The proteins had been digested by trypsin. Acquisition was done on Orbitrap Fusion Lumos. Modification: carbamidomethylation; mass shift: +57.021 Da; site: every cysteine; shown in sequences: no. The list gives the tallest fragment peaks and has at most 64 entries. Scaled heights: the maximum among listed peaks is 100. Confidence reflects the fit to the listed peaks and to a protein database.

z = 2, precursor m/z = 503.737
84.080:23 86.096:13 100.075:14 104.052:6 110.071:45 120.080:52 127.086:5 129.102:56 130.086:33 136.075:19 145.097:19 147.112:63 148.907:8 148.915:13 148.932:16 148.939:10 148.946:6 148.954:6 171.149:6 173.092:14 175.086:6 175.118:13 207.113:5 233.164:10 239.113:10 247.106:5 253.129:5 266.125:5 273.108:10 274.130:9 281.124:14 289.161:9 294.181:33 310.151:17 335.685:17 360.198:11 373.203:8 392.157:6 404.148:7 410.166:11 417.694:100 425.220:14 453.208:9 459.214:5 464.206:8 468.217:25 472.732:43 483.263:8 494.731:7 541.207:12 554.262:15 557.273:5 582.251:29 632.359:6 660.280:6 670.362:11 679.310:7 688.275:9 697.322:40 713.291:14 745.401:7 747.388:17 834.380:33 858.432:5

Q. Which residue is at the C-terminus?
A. K = lysine.

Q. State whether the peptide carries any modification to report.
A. Modified: yes (methylation on E4).

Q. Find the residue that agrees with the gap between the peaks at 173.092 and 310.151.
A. The distance between the peaks is 137.059, which fits the residue mass of histidine (H), 137.059.

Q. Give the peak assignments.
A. 84.080 = immonium K-NH3; 104.052 = immonium M; 110.071 = immonium H; 120.080 = immonium F; 129.102 = y1-H2O; 130.086 = y1-NH3; 145.097 = a2; 147.112 = y1; 173.092 = b2; 239.113 = internal-TH; 253.129 = internal-HE(me)-CO; 273.108 = internal-E(me)E; 281.124 = internal-HE(me); 294.181 = y2; 310.151 = b3; 392.157 = internal-HE(me)E-H2O; 404.148 = internal-E(me)EM; 410.166 = internal-HE(me)E; 417.694 = y6++; 425.220 = y3; 453.208 = b4; 459.214 = y7-H2O++; 468.217 = y7++; 494.731 = prec-H2O++; 541.207 = internal-HE(me)EM; 554.262 = y4; 582.251 = b5; 679.310 = y5-H2O; 697.322 = y5; 713.291 = b6; 834.380 = y6

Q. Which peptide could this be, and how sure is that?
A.
* ATHE(me)EMFK | probable, 90%

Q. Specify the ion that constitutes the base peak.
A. m/z 417.694 corresponds to y6++, i.e. the last 6 residues (HEEMFK), charge 2+.

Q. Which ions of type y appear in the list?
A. y1, y2, y3, y4, y5, y6 and y7.

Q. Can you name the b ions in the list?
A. b2, b3, b4, b5 and b6.